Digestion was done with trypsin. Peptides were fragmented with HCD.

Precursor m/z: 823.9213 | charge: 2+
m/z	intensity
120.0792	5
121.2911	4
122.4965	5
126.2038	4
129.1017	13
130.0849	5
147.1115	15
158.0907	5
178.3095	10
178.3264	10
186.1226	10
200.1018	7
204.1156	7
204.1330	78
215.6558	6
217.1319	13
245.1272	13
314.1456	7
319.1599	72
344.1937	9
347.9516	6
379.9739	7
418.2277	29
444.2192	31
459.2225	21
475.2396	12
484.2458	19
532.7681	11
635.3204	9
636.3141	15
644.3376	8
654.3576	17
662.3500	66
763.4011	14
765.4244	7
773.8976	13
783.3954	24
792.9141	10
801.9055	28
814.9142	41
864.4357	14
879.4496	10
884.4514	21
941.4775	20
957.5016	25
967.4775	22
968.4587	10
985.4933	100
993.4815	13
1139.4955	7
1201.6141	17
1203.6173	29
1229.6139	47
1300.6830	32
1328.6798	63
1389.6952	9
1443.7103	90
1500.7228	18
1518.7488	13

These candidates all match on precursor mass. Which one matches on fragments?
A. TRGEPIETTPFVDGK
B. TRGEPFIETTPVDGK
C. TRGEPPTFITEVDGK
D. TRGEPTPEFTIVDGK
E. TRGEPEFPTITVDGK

Which one? A, TRGEPIETTPFVDGK. The matched b and y ions number 19 for A, 11 for B, 11 for C, 11 for D and 11 for E.

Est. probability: 99%
Peaks accounted for:
ion	m/z
b9	985.4933
b13	1443.7103
y2	204.1330
y3	319.1599
y6	662.3500
b12	1328.6798
b11	1229.6139
p-18(2+)	814.9142
a12	1300.6830
b4	444.2192
y11	1203.6173
y4	418.2277
a9	957.5016
b7	783.3954
b9-18	967.4775
internal PFVD	459.2225
b8	884.4514
b9-18(2+)	484.2458
b14	1500.7228
b6	654.3576
a11	1201.6141
y1	147.1115
y7	763.4011
y8	864.4357
internal PF-28	217.1319
internal PF	245.1272
y1-18	129.1017
y9	993.4815
b10-18(2+)	532.7681
y2-18	186.1226
b9-17	968.4587
y13	1389.6952
internal PFV	344.1937
y6-18	644.3376
y1-17	130.0849
imm(F)	120.0792